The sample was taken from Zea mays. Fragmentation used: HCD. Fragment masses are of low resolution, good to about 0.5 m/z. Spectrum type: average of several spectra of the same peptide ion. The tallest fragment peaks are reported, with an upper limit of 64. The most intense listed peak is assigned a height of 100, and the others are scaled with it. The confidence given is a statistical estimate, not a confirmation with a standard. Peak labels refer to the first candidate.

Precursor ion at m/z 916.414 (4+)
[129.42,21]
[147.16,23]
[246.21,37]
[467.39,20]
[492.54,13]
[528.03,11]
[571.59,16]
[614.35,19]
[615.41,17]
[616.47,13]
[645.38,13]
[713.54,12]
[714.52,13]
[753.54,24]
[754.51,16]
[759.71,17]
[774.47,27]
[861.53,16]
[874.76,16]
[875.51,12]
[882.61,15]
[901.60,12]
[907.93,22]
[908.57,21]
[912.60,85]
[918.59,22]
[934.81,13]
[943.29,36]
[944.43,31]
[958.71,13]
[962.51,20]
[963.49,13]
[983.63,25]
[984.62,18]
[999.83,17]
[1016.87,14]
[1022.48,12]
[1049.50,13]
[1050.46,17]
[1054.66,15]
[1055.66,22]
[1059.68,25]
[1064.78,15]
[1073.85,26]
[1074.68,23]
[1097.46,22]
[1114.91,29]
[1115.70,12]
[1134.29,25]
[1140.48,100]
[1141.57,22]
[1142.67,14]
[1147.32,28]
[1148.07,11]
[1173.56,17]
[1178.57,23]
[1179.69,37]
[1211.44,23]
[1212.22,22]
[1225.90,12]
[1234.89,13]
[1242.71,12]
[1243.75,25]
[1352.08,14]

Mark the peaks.
y(1) +K (147.16) | y(2) +V (246.21) | y(5) +QLE (616.47) | y(6) +H (753.54) | y(7) +E (882.61) | y(8) +T (983.63) | y(8)++ (492.54) | y(9) +A (1054.66) | y(9)++ (528.03) | y(10)++ +S (571.59) | y(11) +T (1242.71) | y(16)++ (943.29) | y(17)++ +L (999.83) | y(19)++ +TE (1114.91) | b(6) (645.38) | b(7) +E (774.47) | b(8) +S (861.53) | b(9) +T (962.51) | b(10) +S (1049.50) | b(11) +E (1178.57) | b(17)++ (958.71) | b(19)++ +DD (1073.85) | b(20)++ +F (1147.32) | y(6) M+1 (754.51) | b(9) M+1 (963.49) | y(8) M+1 (984.62)

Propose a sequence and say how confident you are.
GREQSSESTSEQETELHDDFQTSATEHQLEVK
Confidence: 99%